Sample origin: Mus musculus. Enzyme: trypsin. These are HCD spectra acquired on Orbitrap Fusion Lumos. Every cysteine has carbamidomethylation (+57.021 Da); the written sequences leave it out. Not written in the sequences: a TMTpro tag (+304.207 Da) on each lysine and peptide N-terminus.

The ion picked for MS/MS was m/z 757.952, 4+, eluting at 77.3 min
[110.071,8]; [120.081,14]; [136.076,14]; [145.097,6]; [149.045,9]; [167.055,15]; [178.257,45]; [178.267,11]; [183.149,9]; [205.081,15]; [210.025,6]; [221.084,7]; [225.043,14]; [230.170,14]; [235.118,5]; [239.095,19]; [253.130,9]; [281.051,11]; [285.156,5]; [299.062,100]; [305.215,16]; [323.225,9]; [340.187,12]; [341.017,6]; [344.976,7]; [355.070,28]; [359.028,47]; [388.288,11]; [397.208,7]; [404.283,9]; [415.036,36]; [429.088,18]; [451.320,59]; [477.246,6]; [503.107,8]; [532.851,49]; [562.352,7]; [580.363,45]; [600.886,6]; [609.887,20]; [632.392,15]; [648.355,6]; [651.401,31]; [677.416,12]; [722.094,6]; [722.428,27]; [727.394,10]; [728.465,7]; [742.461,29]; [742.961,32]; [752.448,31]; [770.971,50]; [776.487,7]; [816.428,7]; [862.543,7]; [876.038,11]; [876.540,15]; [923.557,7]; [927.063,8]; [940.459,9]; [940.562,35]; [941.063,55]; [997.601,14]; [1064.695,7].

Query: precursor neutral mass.
Take the m/z, subtract 1.00728, multiply what remains by 4, and you get 3027.779 Da.

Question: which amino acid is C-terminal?
That is lysine (K).

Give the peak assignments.
451.320 → y1 +K
580.363 → y2 +E
651.401 → y3 +A
752.448 → y4 +T
404.283 → b1 +V
632.392 → b3 +LD
1064.695 → b4 +K
532.851 → b4²⁺
609.887 → b6²⁺ +PG
742.461 → b9²⁺ +PPA
770.971 → b10²⁺ +G
876.038 → b12²⁺ +PL
940.562 → b13²⁺ +E
562.352 → y2-H2O
600.886 → b6-H2O²⁺
285.156 → int(ING)
340.187 → int(PLE)
397.208 → int(GPLE)
477.246 → int(PGPPAG)
305.215 → cleaved tag
742.961 → b9²⁺+i
876.540 → b12²⁺+i
941.063 → b13²⁺+i

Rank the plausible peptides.
VLDKPGPPAGPLEINGLTAEK (confidence 0.99)

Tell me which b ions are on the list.
b1, b3, b4, b6, b9, b10, b12 and b13.

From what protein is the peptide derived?
Titin (Ttn, A2ASS6), residues 27668 to 27688.

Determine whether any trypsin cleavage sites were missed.
Missed cleavages: none.

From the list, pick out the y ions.
y1, y2, y3 and y4.